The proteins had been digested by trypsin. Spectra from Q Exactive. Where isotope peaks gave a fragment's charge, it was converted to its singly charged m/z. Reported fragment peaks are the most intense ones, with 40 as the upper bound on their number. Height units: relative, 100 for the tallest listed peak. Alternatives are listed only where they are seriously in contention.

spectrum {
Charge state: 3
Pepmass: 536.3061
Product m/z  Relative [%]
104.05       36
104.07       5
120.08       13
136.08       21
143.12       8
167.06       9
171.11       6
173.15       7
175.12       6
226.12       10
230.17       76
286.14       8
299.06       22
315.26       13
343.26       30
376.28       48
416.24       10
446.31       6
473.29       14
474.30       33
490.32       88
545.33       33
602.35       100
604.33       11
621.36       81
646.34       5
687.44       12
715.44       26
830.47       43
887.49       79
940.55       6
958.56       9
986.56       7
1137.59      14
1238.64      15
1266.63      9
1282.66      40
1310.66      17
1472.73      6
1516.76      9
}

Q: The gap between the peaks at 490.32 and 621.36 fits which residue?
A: The match is methionine (M): gap 131.04, residue mass 131.04.

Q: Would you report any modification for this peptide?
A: Yes, the peptide bears a TMT 6/10/11-plex tag on the N-terminus and a TMT 6/10/11-plex tag on K11.

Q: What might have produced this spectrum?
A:
#1 [TMT6plex]-LMAGLDGVMNK[TMT6plex] (prob. 99%)

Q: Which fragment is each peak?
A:
M immonium 104.05
int(GL-CO) 143.12
int(GL) 171.11
intact tag 230.17
int(GLD) 286.14
a1+ 315.26
b1+ 343.26
y1+ 376.28
y2-NH3+ 473.29
b2+ 474.30
y2+ 490.32
b3+ 545.33
b4+ 602.35
y3-NH3+ 604.33
y3+ 621.36
a5+ 687.44
b5+ 715.44
b6+ 830.47
b7+ 887.49
a8+ 958.56
b8+ 986.56

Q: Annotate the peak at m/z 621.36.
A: Assignment for m/z 621.36: y3+, i.e. the last 3 residues (MNK), charge 1+.